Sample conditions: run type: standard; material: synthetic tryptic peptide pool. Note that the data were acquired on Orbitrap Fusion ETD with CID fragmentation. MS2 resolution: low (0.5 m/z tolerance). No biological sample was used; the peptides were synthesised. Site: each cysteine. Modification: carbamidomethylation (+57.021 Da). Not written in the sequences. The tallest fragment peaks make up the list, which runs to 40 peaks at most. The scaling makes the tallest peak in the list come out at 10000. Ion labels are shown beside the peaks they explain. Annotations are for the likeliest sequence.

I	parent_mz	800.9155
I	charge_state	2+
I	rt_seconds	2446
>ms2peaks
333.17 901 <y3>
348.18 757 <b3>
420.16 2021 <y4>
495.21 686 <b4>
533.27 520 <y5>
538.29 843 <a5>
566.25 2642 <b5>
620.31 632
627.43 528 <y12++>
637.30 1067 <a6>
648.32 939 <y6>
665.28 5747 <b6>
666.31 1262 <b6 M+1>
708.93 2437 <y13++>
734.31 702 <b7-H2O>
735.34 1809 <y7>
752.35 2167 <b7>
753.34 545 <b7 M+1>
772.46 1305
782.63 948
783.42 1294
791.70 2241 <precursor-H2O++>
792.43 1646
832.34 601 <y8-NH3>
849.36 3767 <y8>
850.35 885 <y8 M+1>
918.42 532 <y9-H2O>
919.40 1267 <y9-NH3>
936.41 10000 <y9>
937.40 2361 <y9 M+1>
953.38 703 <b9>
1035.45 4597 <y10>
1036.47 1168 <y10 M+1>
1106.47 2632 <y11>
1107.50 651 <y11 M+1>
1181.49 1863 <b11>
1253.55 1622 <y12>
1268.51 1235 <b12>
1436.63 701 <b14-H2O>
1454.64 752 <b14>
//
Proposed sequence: ALYFAVSNSDLSSVK
Estimated probability: 99%
Cleavages seen: 12 of 14; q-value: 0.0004; Measured neutral mass: 1599.816 Da; Residues the ladder does not order: A1-L2, S13-V14